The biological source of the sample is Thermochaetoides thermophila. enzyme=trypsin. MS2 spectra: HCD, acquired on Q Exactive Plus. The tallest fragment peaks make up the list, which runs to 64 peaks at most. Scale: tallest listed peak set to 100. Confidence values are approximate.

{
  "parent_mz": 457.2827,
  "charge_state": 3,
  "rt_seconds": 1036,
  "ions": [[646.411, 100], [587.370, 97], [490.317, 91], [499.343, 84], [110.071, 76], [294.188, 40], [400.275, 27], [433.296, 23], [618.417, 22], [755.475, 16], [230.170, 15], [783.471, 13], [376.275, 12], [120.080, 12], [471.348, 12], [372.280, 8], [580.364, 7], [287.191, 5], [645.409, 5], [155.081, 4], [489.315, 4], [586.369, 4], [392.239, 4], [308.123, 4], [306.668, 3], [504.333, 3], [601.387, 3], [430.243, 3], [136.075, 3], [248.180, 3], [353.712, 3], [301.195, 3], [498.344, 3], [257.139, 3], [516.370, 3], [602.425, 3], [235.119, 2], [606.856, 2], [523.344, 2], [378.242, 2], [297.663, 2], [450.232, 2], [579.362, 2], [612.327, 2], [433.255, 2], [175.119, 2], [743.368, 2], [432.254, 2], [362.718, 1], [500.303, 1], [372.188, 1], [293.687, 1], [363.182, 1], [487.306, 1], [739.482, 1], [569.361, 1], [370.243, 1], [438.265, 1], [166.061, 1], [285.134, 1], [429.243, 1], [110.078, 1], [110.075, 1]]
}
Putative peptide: [TMT6plex]-GLVFHPGGK[TMT6plex] (firm)
Modifications: a TMT 6/10/11-plex tag on the N-terminus and a TMT 6/10/11-plex tag on K9
Formula: C59[13C]8H106N14[15N]2O14
Theoretical neutral mass: 1368.8284 Da
Mass error: -1.5 ppm
Share of listed intensity explained: 88%
Bonds covered: 8 of 8
Protein match: Nuclear distribution protein PAC1 (PAC1, G0S3A8)
Observed mass: 1368.826 Da
Residues whose order the peaks leave open: none
Peak assignments:
imm(H): 110.07
imm(F): 120.08
internal PG: 155.08
cleaved tag: 230.17
internal HP: 235.12
internal FH-CO: 257.14
internal FH: 285.13
b1: 287.19
y4++: 294.19
y5++: 362.72
a2: 372.28
y1: 376.28
b5++: 392.24
b2: 400.28
y2: 433.30
a3: 471.35
y3: 490.32
b3: 499.34
y4-H2O: 569.36
y4: 587.37
a4: 618.42
b4: 646.41
a5: 755.48
b5: 783.47